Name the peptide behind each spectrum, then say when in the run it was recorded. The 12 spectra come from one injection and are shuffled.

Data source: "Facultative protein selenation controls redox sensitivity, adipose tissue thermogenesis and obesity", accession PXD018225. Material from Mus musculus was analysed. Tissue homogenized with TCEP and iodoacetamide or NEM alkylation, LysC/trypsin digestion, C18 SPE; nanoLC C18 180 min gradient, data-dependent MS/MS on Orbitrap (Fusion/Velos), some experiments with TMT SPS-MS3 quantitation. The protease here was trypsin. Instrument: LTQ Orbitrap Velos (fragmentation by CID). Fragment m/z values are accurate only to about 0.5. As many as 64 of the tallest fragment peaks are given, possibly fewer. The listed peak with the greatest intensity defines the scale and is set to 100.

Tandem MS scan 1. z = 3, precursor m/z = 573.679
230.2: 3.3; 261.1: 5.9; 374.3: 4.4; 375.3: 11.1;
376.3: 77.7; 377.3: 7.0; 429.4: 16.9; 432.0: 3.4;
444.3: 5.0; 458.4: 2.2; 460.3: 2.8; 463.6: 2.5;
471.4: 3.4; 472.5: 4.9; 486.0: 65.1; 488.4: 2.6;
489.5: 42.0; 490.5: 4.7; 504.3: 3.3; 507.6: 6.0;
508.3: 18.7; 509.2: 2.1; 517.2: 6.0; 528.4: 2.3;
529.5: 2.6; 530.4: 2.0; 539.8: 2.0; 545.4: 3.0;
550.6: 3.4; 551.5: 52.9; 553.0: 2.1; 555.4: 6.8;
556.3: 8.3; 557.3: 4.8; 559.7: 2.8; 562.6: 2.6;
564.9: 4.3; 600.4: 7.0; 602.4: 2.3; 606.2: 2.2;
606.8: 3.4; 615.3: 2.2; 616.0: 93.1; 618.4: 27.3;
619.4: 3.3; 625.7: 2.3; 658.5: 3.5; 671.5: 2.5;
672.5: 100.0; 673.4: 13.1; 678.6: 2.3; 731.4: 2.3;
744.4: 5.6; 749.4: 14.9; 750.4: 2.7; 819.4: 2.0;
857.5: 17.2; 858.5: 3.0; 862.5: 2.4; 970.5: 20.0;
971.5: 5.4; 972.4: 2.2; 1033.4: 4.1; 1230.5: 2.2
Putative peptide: [+229.1629]-NIASEIIMEIK[+229.1629] (very strong, 99%)
Fragment ions: y1 at 376.3 | y2 at 489.5 | y3 at 618.4 | y4 at 749.4 | y4 2+ at 375.3 | y5 at 862.5 | y5 2+ at 432.0 | y6 2+ at 488.4 | y7 2+ at 553.0 | b3 at 528.4 | b5 at 744.4 | b6 at 857.5 | b7 at 970.5 | b7 2+ at 486.0 | b8 2+ at 551.5 | b9 2+ at 616.0 | b10 2+ at 672.5 | y3-H2O at 600.4 | y4-H2O at 731.4 | b6 2+ or a2 at 429.4 | y1 iso1 at 377.3 | y2 iso1 at 490.5 | y3 iso1 at 619.4 | y4 iso1 at 750.4 | b6 iso1 at 858.5 | b7 iso1 at 971.5
Eluted at 104.9 min

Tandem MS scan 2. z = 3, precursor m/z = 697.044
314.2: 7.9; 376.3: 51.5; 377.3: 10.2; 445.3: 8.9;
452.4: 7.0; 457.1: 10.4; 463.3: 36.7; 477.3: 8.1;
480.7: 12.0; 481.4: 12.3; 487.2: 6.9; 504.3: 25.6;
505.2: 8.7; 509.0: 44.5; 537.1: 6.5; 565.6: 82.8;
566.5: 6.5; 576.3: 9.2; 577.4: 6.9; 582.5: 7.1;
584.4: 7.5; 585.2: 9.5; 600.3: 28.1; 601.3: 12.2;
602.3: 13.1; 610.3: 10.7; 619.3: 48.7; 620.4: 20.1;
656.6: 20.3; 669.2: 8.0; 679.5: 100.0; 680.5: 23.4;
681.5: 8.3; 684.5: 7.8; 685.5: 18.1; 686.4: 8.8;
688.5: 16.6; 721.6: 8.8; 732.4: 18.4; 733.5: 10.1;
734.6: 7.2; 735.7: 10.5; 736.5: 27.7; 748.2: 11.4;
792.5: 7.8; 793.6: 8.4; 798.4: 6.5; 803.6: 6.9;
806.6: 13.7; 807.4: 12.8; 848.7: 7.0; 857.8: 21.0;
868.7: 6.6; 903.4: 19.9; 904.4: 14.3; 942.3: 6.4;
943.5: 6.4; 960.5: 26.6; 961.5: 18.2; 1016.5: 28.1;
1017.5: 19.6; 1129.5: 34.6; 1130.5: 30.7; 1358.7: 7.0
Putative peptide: [+229.1629]-LNMEADLLC[+125.0477]LDQK[+229.1629] (very strong, 99%)
Fragment ions: y1 at 376.3 | y2 at 504.3 | y3 at 619.3 | y4 at 732.4 | y5 at 960.5 | y5 2+ at 480.7 | y6 2+ at 537.1 | b2 at 457.1 | b6 at 903.4 | b6 2+ at 452.4 | b7 at 1016.5 | b7 2+ at 509.0 | b8 at 1129.5 | b8 2+ at 565.6 | b9 2+ at 679.5 | b10 2+ at 735.7 | b11 2+ at 793.6 | b12 2+ at 857.8 | y2-NH3 at 487.2 | y3-NH3 at 602.3 | y1 iso1 at 377.3 | y2 iso1 at 505.2 | y3 iso1 at 620.4 | y4 iso1 at 733.5 | b6 iso1 at 904.4 | y5 iso1 at 961.5 | b7 iso1 at 1017.5 | b8 iso1 at 1130.5
Eluted at 109.0 min

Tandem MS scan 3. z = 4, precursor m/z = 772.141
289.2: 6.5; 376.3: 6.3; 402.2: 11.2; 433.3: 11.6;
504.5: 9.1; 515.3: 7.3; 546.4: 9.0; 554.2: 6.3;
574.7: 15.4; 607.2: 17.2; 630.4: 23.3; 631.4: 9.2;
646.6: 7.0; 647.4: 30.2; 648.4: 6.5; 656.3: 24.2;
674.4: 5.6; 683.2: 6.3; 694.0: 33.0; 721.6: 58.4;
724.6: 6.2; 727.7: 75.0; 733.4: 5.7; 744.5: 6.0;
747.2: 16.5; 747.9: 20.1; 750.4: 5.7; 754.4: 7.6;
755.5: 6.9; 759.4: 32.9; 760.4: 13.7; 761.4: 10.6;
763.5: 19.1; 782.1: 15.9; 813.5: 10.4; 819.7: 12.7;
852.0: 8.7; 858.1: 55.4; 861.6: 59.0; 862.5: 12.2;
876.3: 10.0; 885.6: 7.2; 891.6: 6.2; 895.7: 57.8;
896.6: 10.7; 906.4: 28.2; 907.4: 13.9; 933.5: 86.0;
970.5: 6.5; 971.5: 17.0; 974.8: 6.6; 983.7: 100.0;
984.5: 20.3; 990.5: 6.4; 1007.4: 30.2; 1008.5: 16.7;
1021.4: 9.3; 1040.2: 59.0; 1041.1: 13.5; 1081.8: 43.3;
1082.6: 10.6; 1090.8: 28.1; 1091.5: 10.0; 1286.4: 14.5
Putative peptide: [+229.1629]-HLAEFTHVEAEC[+125.0477]PFLTFEDLLNR (very strong, 99%)
Fragment ions: y2 at 289.2 | y3 at 402.2 | y4 at 515.3 | y5 at 630.4 | y6 at 759.4 | y7 at 906.4 | y8 at 1007.4 | y8 2+ at 504.5 | b9 2+ at 647.4 | b11 2+ at 747.2 | b12 3+ at 574.7 | b13 3+ at 607.2 | b14 2+ at 983.7 | b14 3+ at 656.3 | b15 2+ at 1040.2 | b15 3+ at 694.0 | b16 2+ at 1090.8 | b16 3+ at 727.7 | b18 3+ at 819.7 | b19 2+ at 1286.4 | b19 3+ at 858.1 | b20 3+ at 895.7 | b21 3+ at 933.5 | b22 3+ at 971.5 | y8-NH3 at 990.5 | b16-H2O 2+ at 1081.8 | y13 2+ or b12 2+ at 861.6 | y5 iso1 at 631.4 | y6 iso1 at 760.4 | y7 iso1 at 907.4 | y8 iso1 at 1008.5
Eluted at 141.2 min

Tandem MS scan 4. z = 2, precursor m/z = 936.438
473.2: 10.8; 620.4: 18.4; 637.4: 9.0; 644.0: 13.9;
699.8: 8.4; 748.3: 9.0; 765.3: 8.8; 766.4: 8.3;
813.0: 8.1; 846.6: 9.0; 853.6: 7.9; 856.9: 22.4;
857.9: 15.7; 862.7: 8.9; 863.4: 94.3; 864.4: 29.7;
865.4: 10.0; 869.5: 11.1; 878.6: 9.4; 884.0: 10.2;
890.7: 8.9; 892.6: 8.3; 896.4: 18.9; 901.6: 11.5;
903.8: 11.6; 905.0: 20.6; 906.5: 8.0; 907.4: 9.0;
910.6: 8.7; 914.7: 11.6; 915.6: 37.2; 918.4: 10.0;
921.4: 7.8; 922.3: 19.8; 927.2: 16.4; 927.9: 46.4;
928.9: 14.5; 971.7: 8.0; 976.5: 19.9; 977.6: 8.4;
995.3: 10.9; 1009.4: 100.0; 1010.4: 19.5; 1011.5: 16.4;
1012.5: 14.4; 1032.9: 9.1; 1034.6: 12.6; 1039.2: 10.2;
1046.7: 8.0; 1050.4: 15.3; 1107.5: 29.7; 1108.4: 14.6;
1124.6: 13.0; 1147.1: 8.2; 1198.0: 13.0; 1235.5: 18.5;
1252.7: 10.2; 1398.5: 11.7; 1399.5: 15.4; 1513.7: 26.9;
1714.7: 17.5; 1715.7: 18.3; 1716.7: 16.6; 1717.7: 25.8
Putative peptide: [+229.1629]-ENFQDLMQYC[+125.0477]AR (very strong, 99%)
Fragment ions: y4 at 637.4 | y5 at 765.3 | y6 at 896.4 | y7 at 1009.4 | y8 at 1124.6 | y9 at 1252.7 | y10 at 1399.5 | y11 at 1513.7 | b2 at 473.2 | b3 at 620.4 | b5 at 863.4 | b6 at 976.5 | b7 at 1107.5 | b4 or y5-NH3 at 748.3 | y9-NH3 or b8 at 1235.5 | b5 iso1 at 864.4 | b6 iso1 at 977.6 | y7 iso1 at 1010.4 | b7 iso1 at 1108.4
Eluted at 76.0 min

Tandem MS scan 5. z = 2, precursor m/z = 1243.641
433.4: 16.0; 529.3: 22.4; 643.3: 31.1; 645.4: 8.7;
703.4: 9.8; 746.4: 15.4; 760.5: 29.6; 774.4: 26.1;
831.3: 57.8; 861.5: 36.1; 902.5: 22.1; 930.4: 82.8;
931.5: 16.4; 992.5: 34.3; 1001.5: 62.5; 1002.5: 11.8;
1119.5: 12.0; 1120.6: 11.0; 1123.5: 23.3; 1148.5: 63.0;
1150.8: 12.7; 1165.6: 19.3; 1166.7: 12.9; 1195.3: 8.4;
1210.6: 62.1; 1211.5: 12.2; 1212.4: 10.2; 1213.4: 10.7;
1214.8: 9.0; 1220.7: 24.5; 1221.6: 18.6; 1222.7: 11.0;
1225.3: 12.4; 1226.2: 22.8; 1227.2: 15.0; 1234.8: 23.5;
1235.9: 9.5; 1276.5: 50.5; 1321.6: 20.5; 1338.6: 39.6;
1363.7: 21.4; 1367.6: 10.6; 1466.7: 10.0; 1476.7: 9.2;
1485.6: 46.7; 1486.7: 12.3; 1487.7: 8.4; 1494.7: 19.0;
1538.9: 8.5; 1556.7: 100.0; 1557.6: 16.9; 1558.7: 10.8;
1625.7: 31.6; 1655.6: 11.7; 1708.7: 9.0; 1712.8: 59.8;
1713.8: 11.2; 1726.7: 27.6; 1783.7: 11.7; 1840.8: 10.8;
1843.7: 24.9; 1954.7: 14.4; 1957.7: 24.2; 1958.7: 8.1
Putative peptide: [+229.1629]-GLENMGVAFQSMMTGGNVGK[+229.1629] (very strong, 99%)
Fragment ions: y5 at 703.4 | y6 at 760.5 | y7 at 861.5 | y8 at 992.5 | y9 at 1123.5 | y10 at 1210.6 | y11 at 1338.6 | y12 at 1485.6 | y13 at 1556.7 | y15 at 1712.8 | y16 at 1843.7 | b3 at 529.3 | b4 at 643.3 | b5 at 774.4 | b6 at 831.3 | b7 at 930.4 | b8 at 1001.5 | b9 at 1148.5 | b10 at 1276.5 | b11 at 1363.7 | b12 at 1494.7 | b13 at 1625.7 | b14 at 1726.7 | b15 at 1783.7 | b16 at 1840.8 | b17 at 1954.7 | y11-NH3 at 1321.6 | b12-H2O at 1476.7 | b14-H2O at 1708.7 | a5 at 746.4 | a7 at 902.5 | prec-H2O 2+ at 1234.8 | b7 iso1 at 931.5 | b8 iso1 at 1002.5 | y10 iso1 at 1211.5 | y12 iso1 at 1486.7 | y13 iso1 at 1557.6 | y15 iso1 at 1713.8
Eluted at 102.1 min

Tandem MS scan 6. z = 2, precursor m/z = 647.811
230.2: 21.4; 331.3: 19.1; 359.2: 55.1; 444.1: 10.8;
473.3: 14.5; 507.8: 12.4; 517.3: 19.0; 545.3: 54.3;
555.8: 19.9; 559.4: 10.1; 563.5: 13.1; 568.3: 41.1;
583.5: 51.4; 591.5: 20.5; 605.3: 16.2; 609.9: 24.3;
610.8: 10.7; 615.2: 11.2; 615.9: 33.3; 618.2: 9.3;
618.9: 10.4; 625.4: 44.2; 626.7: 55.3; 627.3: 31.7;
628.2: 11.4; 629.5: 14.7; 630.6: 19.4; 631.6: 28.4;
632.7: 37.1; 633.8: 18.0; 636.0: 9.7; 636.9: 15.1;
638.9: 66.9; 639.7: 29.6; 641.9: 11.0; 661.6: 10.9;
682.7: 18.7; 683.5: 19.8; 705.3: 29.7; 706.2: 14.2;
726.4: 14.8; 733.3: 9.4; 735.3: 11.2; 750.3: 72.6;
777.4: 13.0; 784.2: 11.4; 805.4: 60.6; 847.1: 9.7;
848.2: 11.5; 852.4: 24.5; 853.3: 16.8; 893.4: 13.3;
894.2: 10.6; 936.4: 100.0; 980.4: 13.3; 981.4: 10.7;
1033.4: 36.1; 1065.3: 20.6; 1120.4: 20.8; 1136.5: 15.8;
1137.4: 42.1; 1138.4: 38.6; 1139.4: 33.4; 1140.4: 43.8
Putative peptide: [+229.1629]-EWPYC[+125.0477]SR (very strong, 98%)
Fragment ions: y5 at 750.3 | y6 at 936.4 | b1 at 359.2 | b2 at 545.3 | b4 at 805.4 | b5 at 1033.4 | b6 at 1120.4 | y5-NH3 at 733.3 | a1 at 331.3 | a2 at 517.3 | a4 at 777.4 | prec-H2O 2+ at 638.9
Eluted at 32.5 min

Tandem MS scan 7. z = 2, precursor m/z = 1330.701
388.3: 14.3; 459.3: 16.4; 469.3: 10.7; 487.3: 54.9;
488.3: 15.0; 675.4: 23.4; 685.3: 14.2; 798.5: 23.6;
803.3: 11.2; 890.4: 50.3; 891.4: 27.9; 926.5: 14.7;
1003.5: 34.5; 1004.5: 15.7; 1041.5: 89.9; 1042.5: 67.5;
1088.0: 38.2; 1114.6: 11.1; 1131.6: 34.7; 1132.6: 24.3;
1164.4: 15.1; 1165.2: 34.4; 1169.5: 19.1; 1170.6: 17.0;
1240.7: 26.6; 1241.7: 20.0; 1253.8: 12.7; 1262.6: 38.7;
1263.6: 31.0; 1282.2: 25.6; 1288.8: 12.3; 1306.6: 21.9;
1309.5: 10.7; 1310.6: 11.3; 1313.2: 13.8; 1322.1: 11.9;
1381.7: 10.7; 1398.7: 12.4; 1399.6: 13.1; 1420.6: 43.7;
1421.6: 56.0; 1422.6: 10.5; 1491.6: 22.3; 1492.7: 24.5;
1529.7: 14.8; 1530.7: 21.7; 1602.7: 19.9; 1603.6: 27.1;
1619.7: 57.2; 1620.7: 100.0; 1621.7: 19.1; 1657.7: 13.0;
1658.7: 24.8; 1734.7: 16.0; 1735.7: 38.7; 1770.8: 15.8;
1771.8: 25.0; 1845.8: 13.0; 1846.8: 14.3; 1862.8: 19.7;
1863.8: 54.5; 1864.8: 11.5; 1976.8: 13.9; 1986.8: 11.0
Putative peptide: [+229.1629]-ASVPTIQDQASAMQLSQC[+125.0477]AK[+229.1629] (very strong, 99%)
Fragment ions: y3 at 675.4 | y4 at 803.3 | y5 at 890.4 | y6 at 1003.5 | y7 at 1131.6 | y8 at 1262.6 | y10 at 1420.6 | y11 at 1491.6 | y12 at 1619.7 | y13 at 1734.7 | y14 at 1862.8 | y17 2+ at 1088.0 | b2 at 388.3 | b3 at 487.3 | b5 at 685.3 | b6 at 798.5 | b7 at 926.5 | b8 at 1041.5 | b9 at 1169.5 | b10 at 1240.7 | b12 at 1398.7 | b13 at 1529.7 | b14 at 1657.7 | b15 at 1770.8 | y7-NH3 at 1114.6 | y12-NH3 at 1602.7 | y14-NH3 at 1845.8 | b3-H2O at 469.3 | b11-NH3 at 1310.6 | b12-NH3 at 1381.7 | a3 at 459.3 | b3 iso1 at 488.3 | y5 iso1 at 891.4 | y6 iso1 at 1004.5 | b8 iso1 at 1042.5 | y7 iso1 at 1132.6 | b9 iso1 at 1170.6 | b10 iso1 at 1241.7 | y8 iso1 at 1263.6 | b12 iso1 at 1399.6 | y11 iso1 at 1492.7 | y14-NH3 iso1 at 1846.8
Eluted at 70.0 min

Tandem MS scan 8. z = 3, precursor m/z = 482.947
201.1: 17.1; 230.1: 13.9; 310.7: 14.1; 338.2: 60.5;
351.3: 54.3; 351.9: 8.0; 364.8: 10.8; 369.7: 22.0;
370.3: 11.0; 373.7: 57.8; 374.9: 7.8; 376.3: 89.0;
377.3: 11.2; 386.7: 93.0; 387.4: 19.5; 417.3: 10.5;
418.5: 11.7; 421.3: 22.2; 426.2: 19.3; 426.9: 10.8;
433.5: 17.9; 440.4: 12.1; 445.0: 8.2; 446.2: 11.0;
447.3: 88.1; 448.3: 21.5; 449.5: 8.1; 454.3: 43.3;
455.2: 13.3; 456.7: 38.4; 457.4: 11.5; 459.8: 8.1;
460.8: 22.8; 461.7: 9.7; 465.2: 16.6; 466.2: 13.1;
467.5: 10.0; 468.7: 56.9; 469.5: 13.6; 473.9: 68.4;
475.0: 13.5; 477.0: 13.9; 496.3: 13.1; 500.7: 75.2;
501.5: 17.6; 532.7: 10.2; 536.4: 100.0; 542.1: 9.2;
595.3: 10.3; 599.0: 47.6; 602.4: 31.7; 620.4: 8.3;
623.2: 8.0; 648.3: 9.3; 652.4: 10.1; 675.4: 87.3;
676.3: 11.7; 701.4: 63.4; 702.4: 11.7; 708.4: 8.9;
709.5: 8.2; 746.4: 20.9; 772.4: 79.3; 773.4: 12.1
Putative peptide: [+229.1629]-MVAAVAC[+125.0477]AK[+229.1629] (very strong, 99%)
Fragment ions: y1 at 376.3 | y2 at 447.3 | y3 at 675.4 | y3 2+ at 338.2 | y4 at 746.4 | y4 2+ at 373.7 | b4 at 602.4 | b5 at 701.4 | b5 2+ at 351.3 | b6 at 772.4 | b6 2+ at 386.7 | b7 2+ at 500.7 | b8 2+ at 536.4 | y1 iso1 at 377.3 | y2 iso1 at 448.3 | y3 iso1 at 676.3 | b5 iso1 at 702.4 | b6 iso1 at 773.4
Eluted at 45.7 min

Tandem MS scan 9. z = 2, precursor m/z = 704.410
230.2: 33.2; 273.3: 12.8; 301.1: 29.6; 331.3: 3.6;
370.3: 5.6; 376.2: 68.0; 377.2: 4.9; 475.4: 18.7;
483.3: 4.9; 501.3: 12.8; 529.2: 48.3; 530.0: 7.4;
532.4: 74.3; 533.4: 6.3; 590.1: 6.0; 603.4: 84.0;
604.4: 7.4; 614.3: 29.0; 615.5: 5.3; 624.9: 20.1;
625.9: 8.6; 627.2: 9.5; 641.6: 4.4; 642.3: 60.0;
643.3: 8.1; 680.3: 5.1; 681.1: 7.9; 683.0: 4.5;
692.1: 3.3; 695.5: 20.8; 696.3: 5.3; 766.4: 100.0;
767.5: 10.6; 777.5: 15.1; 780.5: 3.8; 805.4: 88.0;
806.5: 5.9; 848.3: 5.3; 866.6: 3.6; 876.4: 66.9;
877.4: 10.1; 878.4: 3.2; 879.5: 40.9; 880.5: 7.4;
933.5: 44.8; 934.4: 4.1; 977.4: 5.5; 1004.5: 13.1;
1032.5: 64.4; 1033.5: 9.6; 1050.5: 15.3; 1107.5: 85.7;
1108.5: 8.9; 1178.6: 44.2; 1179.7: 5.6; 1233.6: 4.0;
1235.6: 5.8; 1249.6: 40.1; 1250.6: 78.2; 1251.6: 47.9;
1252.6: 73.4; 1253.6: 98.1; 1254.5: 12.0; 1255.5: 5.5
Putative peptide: [+229.1629]-AC[+125.0477]LYAGVK[+229.1629] (very strong, 99%)
Fragment ions: y1 at 376.2 | y2 at 475.4 | y3 at 532.4 | y4 at 603.4 | y5 at 766.4 | y6 at 879.5 | y7 at 1107.5 | b1 at 301.1 | b2 at 529.2 | b3 at 642.3 | b4 at 805.4 | b5 at 876.4 | b6 at 933.5 | b7 at 1032.5 | a1 at 273.3 | a2 at 501.3 | a3 at 614.3 | a4 at 777.5 | a5 at 848.3 | a7 at 1004.5 | prec-H2O 2+ at 695.5 | y1 iso1 at 377.2 | y3 iso1 at 533.4 | y4 iso1 at 604.4 | b3 iso1 at 643.3 | y5 iso1 at 767.5 | b4 iso1 at 806.5 | b5 iso1 at 877.4 | y6 iso1 at 880.5 | b6 iso1 at 934.4 | b7 iso1 at 1033.5 | y7 iso1 at 1108.5
Eluted at 42.1 min

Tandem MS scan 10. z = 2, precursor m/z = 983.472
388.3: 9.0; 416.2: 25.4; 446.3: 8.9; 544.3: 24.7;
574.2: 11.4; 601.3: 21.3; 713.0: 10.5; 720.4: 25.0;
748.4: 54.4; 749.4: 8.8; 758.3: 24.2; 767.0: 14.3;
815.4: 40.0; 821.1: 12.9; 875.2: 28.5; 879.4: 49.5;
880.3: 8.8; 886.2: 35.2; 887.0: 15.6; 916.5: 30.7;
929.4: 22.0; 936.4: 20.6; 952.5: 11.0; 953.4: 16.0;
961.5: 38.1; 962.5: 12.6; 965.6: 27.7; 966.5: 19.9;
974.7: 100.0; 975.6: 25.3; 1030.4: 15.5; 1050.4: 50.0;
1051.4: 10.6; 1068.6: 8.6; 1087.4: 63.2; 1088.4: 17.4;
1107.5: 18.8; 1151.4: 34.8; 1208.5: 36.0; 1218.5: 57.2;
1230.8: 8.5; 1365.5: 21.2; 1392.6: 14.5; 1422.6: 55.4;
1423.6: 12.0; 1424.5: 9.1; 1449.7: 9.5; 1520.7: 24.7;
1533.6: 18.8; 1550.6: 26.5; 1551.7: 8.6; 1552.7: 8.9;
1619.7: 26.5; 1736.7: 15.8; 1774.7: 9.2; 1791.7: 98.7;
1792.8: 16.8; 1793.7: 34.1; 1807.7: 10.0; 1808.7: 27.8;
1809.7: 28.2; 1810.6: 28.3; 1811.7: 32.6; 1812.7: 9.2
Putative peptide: [+229.1629]-GEQGFMGNTGPSGAVGDR (very strong, 99%)
Fragment ions: y4 at 446.3 | y6 at 574.2 | y8 at 758.3 | y9 at 815.4 | y10 at 916.5 | y11 at 1030.4 | y12 at 1087.4 | y13 at 1218.5 | y14 at 1365.5 | y15 at 1422.6 | y16 at 1550.6 | b2 at 416.2 | b4 at 601.3 | b5 at 748.4 | b6 at 879.4 | b7 at 936.4 | b8 at 1050.4 | b9 at 1151.4 | b10 at 1208.5 | b12 at 1392.6 | b13 at 1449.7 | b14 at 1520.7 | b15 at 1619.7 | b17 at 1791.7 | y16-NH3 at 1533.6 | b17-NH3 at 1774.7 | a2 at 388.3 | a5 at 720.4 | b3 or y12 2+ at 544.3 | prec-H2O 2+ at 974.7 | b5 iso1 at 749.4 | b6 iso1 at 880.3 | b8 iso1 at 1051.4 | y12 iso1 at 1088.4 | y15 iso1 at 1423.6 | y16 iso1 at 1551.7 | b17 iso1 at 1792.8
Eluted at 24.1 min

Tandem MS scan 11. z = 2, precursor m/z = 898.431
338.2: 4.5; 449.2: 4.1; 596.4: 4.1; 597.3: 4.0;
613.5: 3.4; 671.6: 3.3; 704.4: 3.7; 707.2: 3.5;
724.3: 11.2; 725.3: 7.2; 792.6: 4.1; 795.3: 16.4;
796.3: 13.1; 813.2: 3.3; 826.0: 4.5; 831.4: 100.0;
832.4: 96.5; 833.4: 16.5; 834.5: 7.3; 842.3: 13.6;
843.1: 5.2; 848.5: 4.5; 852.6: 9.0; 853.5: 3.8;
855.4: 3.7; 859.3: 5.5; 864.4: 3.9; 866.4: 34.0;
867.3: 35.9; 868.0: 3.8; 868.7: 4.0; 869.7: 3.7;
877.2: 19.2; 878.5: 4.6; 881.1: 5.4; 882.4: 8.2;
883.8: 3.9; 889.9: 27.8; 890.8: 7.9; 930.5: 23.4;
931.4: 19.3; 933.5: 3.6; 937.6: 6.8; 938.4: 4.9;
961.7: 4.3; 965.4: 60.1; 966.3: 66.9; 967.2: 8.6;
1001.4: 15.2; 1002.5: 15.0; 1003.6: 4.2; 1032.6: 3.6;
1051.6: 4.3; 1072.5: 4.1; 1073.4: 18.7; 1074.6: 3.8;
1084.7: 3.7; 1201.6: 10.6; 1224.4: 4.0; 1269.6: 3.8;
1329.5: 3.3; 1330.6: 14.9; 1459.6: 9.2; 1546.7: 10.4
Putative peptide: [+42.0106]-AHSEEQAAVPC[+125.0477]AFIR (very strong, 99%)
Fragment ions: y6 at 831.4 | y7 at 930.5 | y8 at 1001.4 | y9 at 1072.5 | y11 at 1329.5 | y14 2+ at 842.3 | b3 at 338.2 | b5 at 596.4 | b6 at 724.3 | b7 at 795.3 | b8 at 866.4 | b9 at 965.4 | b4-H2O at 449.2 | b6-NH3 at 707.2
Eluted at 52.3 min

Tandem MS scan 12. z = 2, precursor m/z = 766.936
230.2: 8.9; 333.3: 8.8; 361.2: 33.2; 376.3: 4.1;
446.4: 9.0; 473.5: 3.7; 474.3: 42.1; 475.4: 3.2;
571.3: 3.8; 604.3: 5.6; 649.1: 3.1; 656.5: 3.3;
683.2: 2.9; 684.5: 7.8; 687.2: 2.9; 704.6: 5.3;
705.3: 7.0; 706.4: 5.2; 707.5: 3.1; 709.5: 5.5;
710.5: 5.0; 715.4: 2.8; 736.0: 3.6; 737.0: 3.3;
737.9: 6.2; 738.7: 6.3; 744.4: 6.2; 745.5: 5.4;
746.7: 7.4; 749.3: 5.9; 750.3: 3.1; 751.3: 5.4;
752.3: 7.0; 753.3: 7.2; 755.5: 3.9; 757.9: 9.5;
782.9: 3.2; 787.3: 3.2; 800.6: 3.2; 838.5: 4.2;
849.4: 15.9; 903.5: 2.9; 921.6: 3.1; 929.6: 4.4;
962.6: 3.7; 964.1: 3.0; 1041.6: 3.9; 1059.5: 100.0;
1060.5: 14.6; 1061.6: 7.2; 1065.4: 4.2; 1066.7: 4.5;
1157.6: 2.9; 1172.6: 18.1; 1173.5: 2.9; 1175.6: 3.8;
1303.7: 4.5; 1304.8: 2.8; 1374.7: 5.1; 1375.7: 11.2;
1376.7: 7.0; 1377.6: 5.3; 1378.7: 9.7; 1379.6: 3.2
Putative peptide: [+229.1629]-MLPISGTC[+125.0477]K[+229.1629] (very strong, 99%)
Fragment ions: y1 at 376.3 | y2 at 604.3 | y3 at 705.3 | y5 at 849.4 | y6 at 962.6 | y7 at 1059.5 | y8 at 1172.6 | b1 at 361.2 | b2 at 474.3 | b3 at 571.3 | b4 at 684.5 | b7 at 929.6 | b8 at 1157.6 | y3-H2O at 687.2 | y4-H2O at 744.4 | y7-H2O at 1041.6 | a1 at 333.3 | a2 at 446.4 | prec-H2O 2+ at 757.9 | b2 iso1 at 475.4 | y7 iso1 at 1060.5 | y8 iso1 at 1173.5
Eluted at 58.4 min